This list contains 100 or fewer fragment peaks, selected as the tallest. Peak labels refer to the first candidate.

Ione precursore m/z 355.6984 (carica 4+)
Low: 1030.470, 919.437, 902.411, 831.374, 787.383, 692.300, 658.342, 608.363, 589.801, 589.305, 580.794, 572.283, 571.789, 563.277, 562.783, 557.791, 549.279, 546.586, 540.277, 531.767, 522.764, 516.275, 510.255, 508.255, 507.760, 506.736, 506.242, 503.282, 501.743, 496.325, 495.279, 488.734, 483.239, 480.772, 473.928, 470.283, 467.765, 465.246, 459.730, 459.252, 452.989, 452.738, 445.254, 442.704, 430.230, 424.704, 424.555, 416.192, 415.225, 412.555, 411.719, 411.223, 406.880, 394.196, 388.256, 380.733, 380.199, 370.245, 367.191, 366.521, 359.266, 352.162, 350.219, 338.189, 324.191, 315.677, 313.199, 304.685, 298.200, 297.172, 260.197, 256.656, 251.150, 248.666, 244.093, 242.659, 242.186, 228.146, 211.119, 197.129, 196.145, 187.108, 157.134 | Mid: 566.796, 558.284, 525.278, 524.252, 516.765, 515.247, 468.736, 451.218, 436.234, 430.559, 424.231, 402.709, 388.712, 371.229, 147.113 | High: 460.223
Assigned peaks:
436.234 y(10)^3+
516.765 b(8)^2+
147.113 y(1)
371.229 y(3)-NH3
580.794 b(9)^2+
572.283 b(9)-NH3^2+
459.252 b(7)^2+
260.197 y(2)
571.789 b(9)-H2O^2+
313.199 b(5)^2+
507.760 b(8)-H2O^2+
508.255 b(8)-NH3^2+
157.134 a(2)
370.245 y(3)-H2O
473.928 precursor^3+
540.277 y(8)^2+
608.363 b(5)-NH3
412.555 y(9)^3+
531.767 y(8)-NH3^2+
503.282 y(4)
304.685 b(5)-NH3^2+
388.256 y(3)
242.186 y(2)-H2O
Candidate: LARQRYEDQLK (prob. 0.99)
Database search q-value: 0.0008 | Neutral mass: 1418.764 Da

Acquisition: Organisms in this study: Homo sapiens and Mus musculus. The study asks how the dioxygenase JMJD5 acts on its targets and identifies arginine hydroxylation of ISY1, which then inhibits PRMT6. These runs analyse ISY1 in the presence of wild-type or catalytically dead JMJD5, in triplicate, presumably to detect the JMJD5-dependent hydroxylation. The sample: genotype: JMJD5 catalytically dead mutant. Protein cleavage by trypsin. Instrument = Orbitrap Fusion Lumos; fragmentation = HCD.